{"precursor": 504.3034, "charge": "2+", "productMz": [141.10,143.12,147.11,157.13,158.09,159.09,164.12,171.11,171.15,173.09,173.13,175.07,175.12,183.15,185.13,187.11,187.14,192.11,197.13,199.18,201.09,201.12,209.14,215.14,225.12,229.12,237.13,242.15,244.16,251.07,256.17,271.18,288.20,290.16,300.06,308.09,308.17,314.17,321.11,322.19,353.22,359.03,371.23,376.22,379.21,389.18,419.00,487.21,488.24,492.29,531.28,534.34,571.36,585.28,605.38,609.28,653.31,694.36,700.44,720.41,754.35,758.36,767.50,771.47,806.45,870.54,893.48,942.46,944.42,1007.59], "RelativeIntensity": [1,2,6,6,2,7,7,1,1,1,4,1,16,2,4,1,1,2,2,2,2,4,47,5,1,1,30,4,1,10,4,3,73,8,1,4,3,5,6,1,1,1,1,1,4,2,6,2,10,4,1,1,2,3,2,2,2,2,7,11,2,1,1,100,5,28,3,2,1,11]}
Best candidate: HVAALLDIR
Estimated confidence: confident
Theoretical neutral mass: 1006.5924 Da | Share of listed intensity explained: 73% | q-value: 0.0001 | Protein's organism: Homo sapiens | Stretches of unproven order: none
Fragment annotation: {"y1": 175.12, "y2": 288.20, "y6": 700.44, "y7": 771.47, "y8": 870.54, "b2": 237.13, "b3": 308.17, "b4": 379.21, "b5": 492.29, "b6": 605.38, "b7": 720.41, "y1-NH3": 158.09, "y2-NH3": 271.18, "b3-H2O": 290.16, "a2": 209.14, "int VA-CO": 143.12, "int AL-CO": 157.13, "int VA": 171.11, "int AL": 185.13, "int LD-CO": 201.12, "int LD": 229.12, "int VAA": 242.15, "int AAL": 256.17}

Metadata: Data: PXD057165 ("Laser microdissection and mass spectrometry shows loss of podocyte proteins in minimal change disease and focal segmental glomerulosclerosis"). Organism: Homo sapiens. Conditions of this sample: material: kidney glomeruli (laser-microdissected, FFPE biopsy); clinical group: control (time zero kidney transplant). enzyme=trypsin. Source instrument: Q Exactive.